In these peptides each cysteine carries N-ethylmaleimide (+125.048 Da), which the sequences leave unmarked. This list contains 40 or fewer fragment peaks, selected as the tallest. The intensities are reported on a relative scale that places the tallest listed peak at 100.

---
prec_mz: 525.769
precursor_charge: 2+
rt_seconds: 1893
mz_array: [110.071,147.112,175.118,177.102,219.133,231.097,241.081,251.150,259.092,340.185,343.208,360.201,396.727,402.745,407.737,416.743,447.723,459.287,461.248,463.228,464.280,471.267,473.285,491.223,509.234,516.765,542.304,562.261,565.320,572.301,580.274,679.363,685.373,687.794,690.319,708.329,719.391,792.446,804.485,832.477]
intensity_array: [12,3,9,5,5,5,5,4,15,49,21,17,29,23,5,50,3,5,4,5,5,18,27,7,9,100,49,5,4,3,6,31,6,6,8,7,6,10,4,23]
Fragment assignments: Imm-H at 110.071 | y1 at 175.118 | a2 at 231.097 | b2-H2O at 241.081 | internal IH at 251.150 | b2 at 259.092 | y6++ at 340.185 | y3 at 343.208 | y7++ at 396.727 | y8++ at 461.248 | y4 at 471.267 | b4-H2O at 491.223 | b4 at 509.234 | prec-H2O++ at 516.765 | y5 at 542.304 | b5-H2O at 562.261 | b5 at 580.274 | y6 at 679.363 | b6-H2O at 690.319 | b6 at 708.329 | y7 at 792.446
Hits:
#1 EEIHAQPAR: high, 99%
PTMs: none
Matched intensity: 66%
From protein: Actin cytoskeleton-regulatory complex protein PAN1 (FGENESH: predicted gene_11.110, A0A0K3CLC6)
Location: 1186-1194
Termini: one end was not made by the enzyme

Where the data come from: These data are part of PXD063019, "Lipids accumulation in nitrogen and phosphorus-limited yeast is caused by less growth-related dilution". Species in the dataset: Yarrowia lipolytica and Rhodotorula toruloides. Sample conditions: strain: IFO0880; material: cells; method: label-free data-dependent acquisition, Orbitrap Fusion Lumos. Proteins were cut into peptides with trypsin. Ions fragmented via HCD.